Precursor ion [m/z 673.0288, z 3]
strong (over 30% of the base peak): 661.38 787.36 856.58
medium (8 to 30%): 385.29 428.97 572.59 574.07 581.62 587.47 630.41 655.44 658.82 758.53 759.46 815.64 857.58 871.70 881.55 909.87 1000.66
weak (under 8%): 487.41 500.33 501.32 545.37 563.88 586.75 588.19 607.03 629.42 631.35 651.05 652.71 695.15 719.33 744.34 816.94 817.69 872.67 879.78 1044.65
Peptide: (cam)-YTQKAPQVSTPTLVEAAR
Certainty: very weak
Other candidates: YTQK(cam)APQVSTPTLVEAAR [very weak]
Observed mass: 2016.065 Da
Fragment assignments for the first candidate:
545.37  y5
856.58  y8
1044.65  y10
487.41  b8^2
581.62  b10^2
428.97  y8^2 or b7-H2O^2
572.59  y11^2 or b10-H2O^2
857.58  y8+i

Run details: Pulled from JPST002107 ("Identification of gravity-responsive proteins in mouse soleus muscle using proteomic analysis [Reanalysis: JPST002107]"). The sample derives from Mus musculus. Conditions of this sample: strain: C57BL/6J; material: soleus muscle; treatment: hypergravity. Digestion protease: trypsin. The instrument in this experiment was LTQ Orbitrap Elite. Fragment masses are of low resolution, good to about 0.5 m/z.